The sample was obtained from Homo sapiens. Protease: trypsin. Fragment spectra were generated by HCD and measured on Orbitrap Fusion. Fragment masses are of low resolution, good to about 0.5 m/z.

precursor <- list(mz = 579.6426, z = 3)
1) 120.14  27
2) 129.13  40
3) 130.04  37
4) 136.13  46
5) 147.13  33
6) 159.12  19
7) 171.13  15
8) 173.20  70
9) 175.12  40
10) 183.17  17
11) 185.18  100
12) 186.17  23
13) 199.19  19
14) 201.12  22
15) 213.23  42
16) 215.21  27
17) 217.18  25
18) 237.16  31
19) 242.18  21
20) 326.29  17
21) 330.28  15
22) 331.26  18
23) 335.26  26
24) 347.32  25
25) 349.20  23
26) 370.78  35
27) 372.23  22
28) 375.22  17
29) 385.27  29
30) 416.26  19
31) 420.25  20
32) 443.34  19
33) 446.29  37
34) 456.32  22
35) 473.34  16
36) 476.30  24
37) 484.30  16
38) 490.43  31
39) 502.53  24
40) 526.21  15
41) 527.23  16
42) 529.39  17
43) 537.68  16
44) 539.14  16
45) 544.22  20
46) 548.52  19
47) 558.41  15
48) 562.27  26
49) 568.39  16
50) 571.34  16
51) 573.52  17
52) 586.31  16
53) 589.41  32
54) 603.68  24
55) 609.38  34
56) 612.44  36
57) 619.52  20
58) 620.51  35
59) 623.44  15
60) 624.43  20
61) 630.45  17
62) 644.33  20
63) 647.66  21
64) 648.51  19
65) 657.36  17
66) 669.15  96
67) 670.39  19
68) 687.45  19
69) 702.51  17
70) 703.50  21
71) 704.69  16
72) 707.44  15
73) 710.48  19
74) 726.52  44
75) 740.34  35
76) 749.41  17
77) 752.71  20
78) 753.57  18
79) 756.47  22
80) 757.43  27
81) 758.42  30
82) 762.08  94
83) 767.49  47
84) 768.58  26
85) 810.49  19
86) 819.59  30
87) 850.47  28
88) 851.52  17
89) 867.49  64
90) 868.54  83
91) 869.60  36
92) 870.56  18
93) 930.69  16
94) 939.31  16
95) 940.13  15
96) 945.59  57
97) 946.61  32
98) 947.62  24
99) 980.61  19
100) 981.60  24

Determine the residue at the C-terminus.
K (lysine).

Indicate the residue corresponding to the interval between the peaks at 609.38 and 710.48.
Taking the difference yields 101.10, in agreement with threonine (T), residue mass 101.05.

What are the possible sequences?
VDGISHTSALAPVASSPK
Match confidence: confident

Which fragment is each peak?
y1 at 147.13 | y3 at 331.26 | y8 at 756.47 | y16²⁺ at 762.08 | y17²⁺ at 819.59 | b2 at 215.21 | b4 at 385.27 | b6 at 609.38 | b7 at 710.48 | b9 at 868.54 | b10 at 981.60 | y1-H2O at 129.13

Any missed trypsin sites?
Zero.

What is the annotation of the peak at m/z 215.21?
The peak at m/z 215.21 comes from b2, that is, the first 2 residues (VD), charge 1+.

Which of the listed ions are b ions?
b2, b4, b6, b7, b9 and b10.

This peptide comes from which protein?
Nascent polypeptide-associated complex subunit alpha, muscle-specific form (NACA, E9PAV3), residues 751 to 768.